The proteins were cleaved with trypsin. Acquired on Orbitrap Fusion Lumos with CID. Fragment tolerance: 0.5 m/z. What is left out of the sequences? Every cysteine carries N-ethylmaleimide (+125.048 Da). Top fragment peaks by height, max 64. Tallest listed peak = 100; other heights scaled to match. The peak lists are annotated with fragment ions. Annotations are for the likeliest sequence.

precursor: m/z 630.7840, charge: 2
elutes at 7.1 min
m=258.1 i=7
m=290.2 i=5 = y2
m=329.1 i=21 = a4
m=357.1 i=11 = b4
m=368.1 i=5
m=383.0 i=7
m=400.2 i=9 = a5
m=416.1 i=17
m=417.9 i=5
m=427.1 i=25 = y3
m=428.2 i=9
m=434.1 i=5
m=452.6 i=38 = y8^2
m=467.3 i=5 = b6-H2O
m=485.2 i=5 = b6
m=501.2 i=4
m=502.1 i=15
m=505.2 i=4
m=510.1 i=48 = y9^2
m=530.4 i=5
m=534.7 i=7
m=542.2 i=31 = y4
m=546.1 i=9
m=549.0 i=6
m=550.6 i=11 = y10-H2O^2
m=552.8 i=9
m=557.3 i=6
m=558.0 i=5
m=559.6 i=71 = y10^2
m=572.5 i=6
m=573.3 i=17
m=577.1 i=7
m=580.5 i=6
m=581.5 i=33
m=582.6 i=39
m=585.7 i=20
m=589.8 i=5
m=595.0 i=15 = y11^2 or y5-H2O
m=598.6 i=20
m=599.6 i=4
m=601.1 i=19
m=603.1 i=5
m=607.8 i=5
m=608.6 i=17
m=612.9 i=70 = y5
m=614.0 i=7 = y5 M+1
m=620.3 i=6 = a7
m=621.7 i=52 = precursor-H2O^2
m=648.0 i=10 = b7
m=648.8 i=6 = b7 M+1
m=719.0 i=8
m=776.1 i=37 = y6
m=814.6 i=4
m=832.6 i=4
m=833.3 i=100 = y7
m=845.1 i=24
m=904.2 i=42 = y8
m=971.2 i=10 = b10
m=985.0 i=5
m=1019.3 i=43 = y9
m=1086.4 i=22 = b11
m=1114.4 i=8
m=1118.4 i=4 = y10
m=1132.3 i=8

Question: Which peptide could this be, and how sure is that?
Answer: AAVDAGYADHDR - 99%